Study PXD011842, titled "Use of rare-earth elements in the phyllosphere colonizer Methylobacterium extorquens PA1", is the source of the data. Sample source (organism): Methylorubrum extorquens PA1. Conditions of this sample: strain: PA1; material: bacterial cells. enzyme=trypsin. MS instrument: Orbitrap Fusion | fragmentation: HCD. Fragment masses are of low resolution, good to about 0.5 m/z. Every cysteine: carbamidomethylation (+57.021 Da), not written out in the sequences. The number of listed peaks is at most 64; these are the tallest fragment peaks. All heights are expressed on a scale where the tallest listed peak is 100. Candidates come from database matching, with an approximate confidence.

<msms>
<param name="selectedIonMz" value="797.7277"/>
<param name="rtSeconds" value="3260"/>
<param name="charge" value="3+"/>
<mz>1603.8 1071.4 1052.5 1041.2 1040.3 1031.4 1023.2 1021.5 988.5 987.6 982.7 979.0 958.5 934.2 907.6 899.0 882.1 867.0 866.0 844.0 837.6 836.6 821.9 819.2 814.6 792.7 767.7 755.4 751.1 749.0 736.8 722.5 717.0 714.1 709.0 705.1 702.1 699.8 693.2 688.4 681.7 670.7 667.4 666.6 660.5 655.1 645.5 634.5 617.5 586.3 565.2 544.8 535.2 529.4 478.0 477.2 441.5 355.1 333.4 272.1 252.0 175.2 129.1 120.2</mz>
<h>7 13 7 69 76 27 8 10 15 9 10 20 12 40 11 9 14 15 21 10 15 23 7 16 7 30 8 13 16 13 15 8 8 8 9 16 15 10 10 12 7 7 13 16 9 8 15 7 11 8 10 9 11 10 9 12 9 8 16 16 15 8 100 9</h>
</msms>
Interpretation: ALKPDGGELLEERLDYDQKDS
Assignment confidence: 90%
Modified residues: none | Theoretical neutral mass: 2390.1601 Da | Backbone bonds with an ion: 8 of 20
Peak identities:
175.2	y3 2+
477.2	y4
755.4	y6
699.8	y11 2+
934.2	y16 2+
1040.3	y18 2+
441.5	b9 2+
705.1	b13 2+
819.2	b15 2+
958.5	b17 2+
681.7	b18 3+
565.2	b6-NH3